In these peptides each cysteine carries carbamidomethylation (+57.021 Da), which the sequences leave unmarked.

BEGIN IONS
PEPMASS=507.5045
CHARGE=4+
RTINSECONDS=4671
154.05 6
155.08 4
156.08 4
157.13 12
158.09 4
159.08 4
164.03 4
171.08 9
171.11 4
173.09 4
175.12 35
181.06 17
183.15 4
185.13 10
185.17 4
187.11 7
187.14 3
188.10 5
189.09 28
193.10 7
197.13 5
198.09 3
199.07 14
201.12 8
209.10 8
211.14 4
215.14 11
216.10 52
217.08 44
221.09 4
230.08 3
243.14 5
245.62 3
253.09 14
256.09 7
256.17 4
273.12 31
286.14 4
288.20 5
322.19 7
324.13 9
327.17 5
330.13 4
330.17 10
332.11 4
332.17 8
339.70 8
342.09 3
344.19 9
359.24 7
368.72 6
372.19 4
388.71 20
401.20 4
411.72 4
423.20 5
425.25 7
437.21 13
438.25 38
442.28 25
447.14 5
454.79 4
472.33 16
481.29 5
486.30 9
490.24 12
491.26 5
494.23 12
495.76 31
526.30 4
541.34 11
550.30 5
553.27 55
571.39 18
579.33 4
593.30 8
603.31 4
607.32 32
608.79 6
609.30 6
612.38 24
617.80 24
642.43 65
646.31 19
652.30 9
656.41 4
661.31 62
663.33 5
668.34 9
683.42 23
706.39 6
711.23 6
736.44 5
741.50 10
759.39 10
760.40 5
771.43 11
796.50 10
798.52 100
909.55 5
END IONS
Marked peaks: 661.31 y11²⁺ | 553.27 y9²⁺ | 438.25 y7²⁺ | 175.12 y1 | 607.32 b6 | 495.76 y8²⁺ | 617.80 y10²⁺ | 388.71 y6²⁺ | 646.31 y5-NH3 | 437.21 b4 | 157.13 a2 | 759.39 y6-NH3 | 185.13 b2 | 324.13 int(AHD) | 652.30 y11-H2O²⁺ | 332.17 y5²⁺ | 322.19 b3 | 706.39 b7 | 609.30 y10-H2O²⁺ M+1 | 608.79 y10-H2O²⁺ | 447.14 int(SEDD) | 550.30 b5 | 423.20 int(HDLG) | 663.33 y5 | 330.13 int(DDV) | 158.09 y1-NH3 | 579.33 a6 | 286.14 int(DLG) | 332.11 int(SED)
Candidate peptides:
1. IAHDLGVSEDDVISMNRR, near certain
Formula: C83H139N27O30S
Error: -0.6 ppm
Explained intensity: 36%
Cleavages seen: 13 of 17
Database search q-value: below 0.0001
From protein: RNA polymerase sigma factor RpoH (rpoH-2, Q5LTK5)
Location: 162-179
Protein's organism: Ruegeria pomeroyi
Measured neutral mass: 2025.989 Da
Residues the ladder does not order: I1-A2, S14-R17

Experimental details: Organisms in this study: Alteromonas macleodii and Ruegeria pomeroyi DSS-3. Experimental condition: strain: DSS-3; material: cells; medium: acetate. Protein cleavage by trypsin. Run on Orbitrap Fusion.